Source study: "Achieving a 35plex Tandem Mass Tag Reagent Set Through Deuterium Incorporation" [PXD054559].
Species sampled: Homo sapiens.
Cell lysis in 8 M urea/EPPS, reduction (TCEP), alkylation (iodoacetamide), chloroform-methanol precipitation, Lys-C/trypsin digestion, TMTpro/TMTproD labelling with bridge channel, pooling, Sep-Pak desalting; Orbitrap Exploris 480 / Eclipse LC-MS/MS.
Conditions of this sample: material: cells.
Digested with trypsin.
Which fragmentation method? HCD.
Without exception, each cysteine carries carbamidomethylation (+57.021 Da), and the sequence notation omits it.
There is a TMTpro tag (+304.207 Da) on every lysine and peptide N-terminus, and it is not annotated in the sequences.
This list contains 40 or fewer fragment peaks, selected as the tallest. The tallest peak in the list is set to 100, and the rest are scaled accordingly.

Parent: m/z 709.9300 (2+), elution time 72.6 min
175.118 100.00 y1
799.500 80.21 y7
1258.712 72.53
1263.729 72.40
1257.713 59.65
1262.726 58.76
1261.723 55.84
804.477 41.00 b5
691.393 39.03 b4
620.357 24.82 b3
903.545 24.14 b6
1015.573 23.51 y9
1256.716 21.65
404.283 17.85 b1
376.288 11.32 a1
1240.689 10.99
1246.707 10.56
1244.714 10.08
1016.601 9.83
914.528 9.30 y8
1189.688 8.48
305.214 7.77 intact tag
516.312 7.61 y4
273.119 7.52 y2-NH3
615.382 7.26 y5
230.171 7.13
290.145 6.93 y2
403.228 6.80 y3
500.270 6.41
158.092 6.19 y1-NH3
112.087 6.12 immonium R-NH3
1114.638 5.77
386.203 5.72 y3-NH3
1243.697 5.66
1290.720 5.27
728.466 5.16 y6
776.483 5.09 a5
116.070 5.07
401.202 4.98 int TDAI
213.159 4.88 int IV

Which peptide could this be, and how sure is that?
VTDAIVLLDR (very high)